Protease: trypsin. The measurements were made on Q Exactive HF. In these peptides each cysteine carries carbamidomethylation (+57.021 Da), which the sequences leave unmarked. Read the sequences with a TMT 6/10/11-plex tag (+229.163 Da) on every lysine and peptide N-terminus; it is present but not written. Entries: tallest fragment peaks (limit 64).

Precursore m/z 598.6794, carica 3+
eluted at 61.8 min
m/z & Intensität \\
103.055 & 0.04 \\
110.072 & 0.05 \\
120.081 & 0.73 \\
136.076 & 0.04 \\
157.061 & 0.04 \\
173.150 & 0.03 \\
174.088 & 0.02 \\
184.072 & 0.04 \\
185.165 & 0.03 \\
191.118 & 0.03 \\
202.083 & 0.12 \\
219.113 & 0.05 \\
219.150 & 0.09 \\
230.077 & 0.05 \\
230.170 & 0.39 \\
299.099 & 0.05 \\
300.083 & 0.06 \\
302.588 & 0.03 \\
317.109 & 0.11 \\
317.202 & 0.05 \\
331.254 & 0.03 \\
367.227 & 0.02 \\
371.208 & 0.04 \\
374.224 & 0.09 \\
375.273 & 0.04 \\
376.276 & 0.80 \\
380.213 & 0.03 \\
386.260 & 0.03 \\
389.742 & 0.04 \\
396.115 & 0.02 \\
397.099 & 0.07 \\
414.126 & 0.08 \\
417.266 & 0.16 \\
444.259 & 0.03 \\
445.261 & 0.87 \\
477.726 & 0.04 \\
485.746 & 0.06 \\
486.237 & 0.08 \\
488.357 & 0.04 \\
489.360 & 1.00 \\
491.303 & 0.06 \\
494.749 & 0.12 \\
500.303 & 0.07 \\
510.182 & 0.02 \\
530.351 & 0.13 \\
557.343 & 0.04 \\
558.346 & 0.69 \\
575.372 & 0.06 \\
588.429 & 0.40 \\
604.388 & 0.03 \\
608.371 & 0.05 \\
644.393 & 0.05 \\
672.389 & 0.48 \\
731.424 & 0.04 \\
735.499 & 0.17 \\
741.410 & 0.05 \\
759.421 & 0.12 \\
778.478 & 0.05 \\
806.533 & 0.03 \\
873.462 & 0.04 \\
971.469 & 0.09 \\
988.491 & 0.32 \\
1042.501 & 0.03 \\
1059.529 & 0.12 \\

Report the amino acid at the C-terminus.
Residue: lysine (K).

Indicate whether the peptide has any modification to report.
No.

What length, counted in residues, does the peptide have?
Length: 13 residues.

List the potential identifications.
SGALNSNDAFVLK (0.99)

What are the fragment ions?
120.081 is immonium F, 174.088 is int NS-CO, 184.072 is int NS-H2O, 191.118 is int AF-CO, 202.083 is int NS, 219.113 is int AF, 230.077 is int ND, 230.170 is tag ion, 299.099 is int SND-H2O, 317.109 is int SND, 317.202 is b1, 374.224 is b2, 376.276 is y1, 417.266 is a3, 445.261 is b3, 489.360 is y2, 530.351 is a4, 558.346 is b4, 588.429 is y3, 644.393 is a5, 672.389 is b5, 731.424 is a6, 735.499 is y4, 741.410 is b6-H2O, 759.421 is b6, 806.533 is y5, 873.462 is b7, 971.469 is b8-NH3, 988.491 is b8, 1042.501 is b9-NH3, 1059.529 is b9

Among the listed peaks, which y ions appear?
y1, y2, y3, y4 and y5.